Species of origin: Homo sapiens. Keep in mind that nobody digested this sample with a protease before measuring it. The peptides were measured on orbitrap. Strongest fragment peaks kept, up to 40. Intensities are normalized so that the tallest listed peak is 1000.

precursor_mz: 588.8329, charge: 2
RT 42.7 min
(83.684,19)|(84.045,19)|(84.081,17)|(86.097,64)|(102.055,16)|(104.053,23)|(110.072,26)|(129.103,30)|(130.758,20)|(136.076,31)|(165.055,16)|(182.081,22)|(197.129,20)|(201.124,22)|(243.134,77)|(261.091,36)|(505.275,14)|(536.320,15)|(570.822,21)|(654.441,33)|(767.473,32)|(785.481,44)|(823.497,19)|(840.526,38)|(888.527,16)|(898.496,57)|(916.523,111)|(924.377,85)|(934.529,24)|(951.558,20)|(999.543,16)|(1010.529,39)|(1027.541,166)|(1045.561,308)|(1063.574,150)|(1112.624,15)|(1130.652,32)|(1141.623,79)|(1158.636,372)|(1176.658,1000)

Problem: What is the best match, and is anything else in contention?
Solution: QIRKKMMEI
Estimated probability: 0.99

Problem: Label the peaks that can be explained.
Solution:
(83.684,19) [unassigned]|(84.045,19) [imm E-H2O]|(84.081,17) [imm K-NH3]|(86.097,64) [imm L/I]|(102.055,16) [imm E]|(104.053,23) [imm M]|(110.072,26) [unassigned]|(129.103,30) [unassigned]|(130.758,20) [unassigned]|(136.076,31) [unassigned]|(165.055,16) [unassigned]|(182.081,22) [unassigned]|(197.129,20) [unassigned]|(201.124,22) [unassigned]|(243.134,77) [y2-H2O]|(261.091,36) [unassigned]|(505.275,14) [unassigned]|(536.320,15) [unassigned]|(570.822,21) [unassigned]|(654.441,33) [b5]|(767.473,32) [b6-H2O]|(785.481,44) [b6]|(823.497,19) [unassigned]|(840.526,38) [unassigned]|(888.527,16) [a7]|(898.496,57) [b7-H2O]|(916.523,111) [b7]|(924.377,85) [unassigned]|(934.529,24) [unassigned]|(951.558,20) [unassigned]|(999.543,16) [unassigned]|(1010.529,39) [unassigned]|(1027.541,166) [b8-H2O]|(1045.561,308) [b8]|(1063.574,150) [unassigned]|(1112.624,15) [unassigned]|(1130.652,32) [unassigned]|(1141.623,79) [unassigned]|(1158.636,372) [unassigned]|(1176.658,1000) [precursor]

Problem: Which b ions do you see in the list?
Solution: b5, b6, b7 and b8.

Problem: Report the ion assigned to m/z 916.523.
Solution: Ion b7 is the peak at m/z 916.523: the first 7 residues (QIRKKMM), charge 1+.